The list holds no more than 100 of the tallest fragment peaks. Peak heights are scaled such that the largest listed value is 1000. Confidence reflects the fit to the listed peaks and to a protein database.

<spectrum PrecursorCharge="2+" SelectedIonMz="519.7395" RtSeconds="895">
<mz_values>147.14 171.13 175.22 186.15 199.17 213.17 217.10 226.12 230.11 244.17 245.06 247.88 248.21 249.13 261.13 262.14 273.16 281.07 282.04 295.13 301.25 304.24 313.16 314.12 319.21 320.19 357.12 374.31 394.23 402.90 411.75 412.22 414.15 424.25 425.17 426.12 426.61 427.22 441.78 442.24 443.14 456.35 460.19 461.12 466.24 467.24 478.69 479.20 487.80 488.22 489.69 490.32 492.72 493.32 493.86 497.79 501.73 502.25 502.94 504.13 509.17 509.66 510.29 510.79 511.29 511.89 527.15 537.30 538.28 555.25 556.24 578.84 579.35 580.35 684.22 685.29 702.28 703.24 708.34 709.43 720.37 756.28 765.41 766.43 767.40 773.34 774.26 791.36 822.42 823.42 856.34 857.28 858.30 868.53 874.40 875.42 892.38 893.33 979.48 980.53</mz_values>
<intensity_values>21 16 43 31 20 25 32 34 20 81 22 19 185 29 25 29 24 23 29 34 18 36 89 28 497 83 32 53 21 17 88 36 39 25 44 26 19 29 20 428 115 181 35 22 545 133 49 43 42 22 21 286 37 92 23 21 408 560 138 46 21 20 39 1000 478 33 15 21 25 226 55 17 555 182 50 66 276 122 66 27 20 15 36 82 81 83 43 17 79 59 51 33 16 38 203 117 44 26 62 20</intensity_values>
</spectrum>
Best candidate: ESNELM(+15.99)ATK
Conf.: secure
Mods: oxidation on M6 | Molecular formula: C41H71N11O18S | Theoretical neutral mass: 1037.4699 Da | Precursor mass error: -5.3 ppm | Share of listed intensity explained: 50% | Cleavages seen: 7 of 8 | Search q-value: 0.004 | Protein match: Triosephosphate isomerase (AB1Y20_020169, A0AB34JWJ5) | Protein positions: 110-118
Ion assignments:
147.14  y1
217.10  b2
248.21  y2
313.16  b3-H2O
319.21  y3
411.75  y7^2
442.24  b4-H2O
460.19  b4
466.24  y4
467.24  y4 isotope
510.79  precursor-H2O^2
555.25  b5-H2O
579.35  y5
580.35  y5 isotope
702.28  b6-H2O
708.34  y6
709.43  y6 isotope
720.37  b6
773.34  b7-H2O
791.36  b7
822.42  y7
874.40  b8-H2O

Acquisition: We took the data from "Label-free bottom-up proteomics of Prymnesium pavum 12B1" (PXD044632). Origin (species): Prymnesium parvum. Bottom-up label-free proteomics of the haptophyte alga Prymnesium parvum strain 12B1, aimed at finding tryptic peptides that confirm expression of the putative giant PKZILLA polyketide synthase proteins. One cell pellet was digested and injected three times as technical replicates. Conditions of this sample: strain: 12B1; material: lyophilized cell pellet; extract: tryptic peptides (urea/SDS lysate). Enzyme used for proteolysis: trypsin. Acquisition details: instrument Orbitrap Fusion, fragmentation CID. Low-resolution MS/MS; allow 0.5 m/z on fragment masses.